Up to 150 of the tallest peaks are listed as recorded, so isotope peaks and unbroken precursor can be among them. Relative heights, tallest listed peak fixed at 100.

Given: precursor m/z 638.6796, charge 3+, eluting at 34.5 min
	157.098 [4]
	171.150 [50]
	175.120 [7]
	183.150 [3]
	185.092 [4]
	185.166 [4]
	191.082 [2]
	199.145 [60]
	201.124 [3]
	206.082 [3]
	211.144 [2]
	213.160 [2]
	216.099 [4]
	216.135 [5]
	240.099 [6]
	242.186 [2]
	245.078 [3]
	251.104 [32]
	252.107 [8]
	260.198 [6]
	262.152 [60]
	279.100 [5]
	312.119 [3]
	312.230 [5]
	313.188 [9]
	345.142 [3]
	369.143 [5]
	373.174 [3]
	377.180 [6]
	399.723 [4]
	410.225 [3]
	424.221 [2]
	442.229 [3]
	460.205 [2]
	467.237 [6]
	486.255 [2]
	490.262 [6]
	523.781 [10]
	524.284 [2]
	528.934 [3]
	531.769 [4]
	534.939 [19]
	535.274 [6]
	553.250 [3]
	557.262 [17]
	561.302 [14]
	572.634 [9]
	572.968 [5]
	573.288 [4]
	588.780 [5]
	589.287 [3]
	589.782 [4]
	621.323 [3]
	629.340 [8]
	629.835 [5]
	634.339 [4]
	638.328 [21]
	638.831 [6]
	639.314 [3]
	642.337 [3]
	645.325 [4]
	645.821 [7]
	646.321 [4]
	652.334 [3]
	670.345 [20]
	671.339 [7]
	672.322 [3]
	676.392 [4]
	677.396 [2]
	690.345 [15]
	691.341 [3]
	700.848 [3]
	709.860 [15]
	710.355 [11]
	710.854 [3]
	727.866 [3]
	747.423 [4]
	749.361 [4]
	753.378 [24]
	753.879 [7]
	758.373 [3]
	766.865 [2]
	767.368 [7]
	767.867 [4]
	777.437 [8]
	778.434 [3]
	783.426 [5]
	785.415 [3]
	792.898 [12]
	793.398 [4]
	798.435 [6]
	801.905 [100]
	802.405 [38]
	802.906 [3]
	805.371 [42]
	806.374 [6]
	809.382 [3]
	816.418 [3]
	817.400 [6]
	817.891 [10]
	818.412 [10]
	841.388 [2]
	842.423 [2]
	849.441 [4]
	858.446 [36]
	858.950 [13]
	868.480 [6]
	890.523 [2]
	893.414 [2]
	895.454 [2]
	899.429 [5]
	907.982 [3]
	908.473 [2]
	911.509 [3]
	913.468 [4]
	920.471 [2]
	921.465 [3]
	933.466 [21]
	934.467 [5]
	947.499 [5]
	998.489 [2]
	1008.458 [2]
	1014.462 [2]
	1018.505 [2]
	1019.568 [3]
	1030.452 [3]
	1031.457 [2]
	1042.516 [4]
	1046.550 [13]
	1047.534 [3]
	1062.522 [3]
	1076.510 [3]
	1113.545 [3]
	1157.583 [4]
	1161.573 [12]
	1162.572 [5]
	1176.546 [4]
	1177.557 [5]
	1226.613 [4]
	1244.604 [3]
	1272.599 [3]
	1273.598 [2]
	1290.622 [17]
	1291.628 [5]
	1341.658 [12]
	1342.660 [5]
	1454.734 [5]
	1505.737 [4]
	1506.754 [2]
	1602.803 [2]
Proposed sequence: VVLPSKEDVKEEAIN[Deamidated]SR 99%
Matched intensity: 58%
Annotation:
- y14^2, 801.905
- b2, 199.145
- y2, 262.152
- a2, 171.150
- y14^2 iso1, 802.405
- y15^2, 858.446
- y13^2, 753.378
- y14^3, 534.939
- y11, 1290.622
- int(PSKED), 557.262
- y6, 690.345
- y12^2, 709.860
- y5, 561.302
- y9, 1046.550
- y15^2 iso1, 858.950
- y14-H2O^2, 792.898
- y10, 1161.573
- y9^2, 523.781
- int(PSK), 313.188
- y15^3, 572.634
- y1, 175.120
- y11^2, 645.821
- y13^2 iso1, 753.879
- y14^3 iso1, 535.274
- y4, 490.262
- b8, 868.480
- y3, 377.180
- y11 iso1, 1291.628
- y15^3 iso1, 572.968
- int(SK), 216.135
- y10 iso1, 1162.572
- b3, 312.230
- y15-H2O^2, 849.441
- y11^2 iso1, 646.321
- y13, 1505.737
- y14-H2O^2 iso1, 793.398
- int(PS-CO), 157.098
- int(PS), 185.092
- int(VL-CO), 185.166
- int(PSKE), 442.229
- int(LP-CO), 183.150
- y14^2 iso2, 802.906
- y16^2, 907.982
- int(KED), 373.174
- y12-H2O^2, 700.848
- y11-H2O, 1272.599
- int(ED), 245.078
- int(LP), 211.144
- int(VL), 213.160
- y9^2 iso1, 524.284
- y14, 1602.803
- y11-H2O iso1, 1273.598
- int(SKED), 460.205
- int(VKEE), 486.255

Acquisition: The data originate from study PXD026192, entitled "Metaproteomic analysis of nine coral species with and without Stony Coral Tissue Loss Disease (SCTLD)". Sample conditions: organism: Pseudodiploria strigosa; material: coral nubbin (tissue with skeleton). Proteolysis: trypsin. Spectrometer: Orbitrap Fusion Lumos.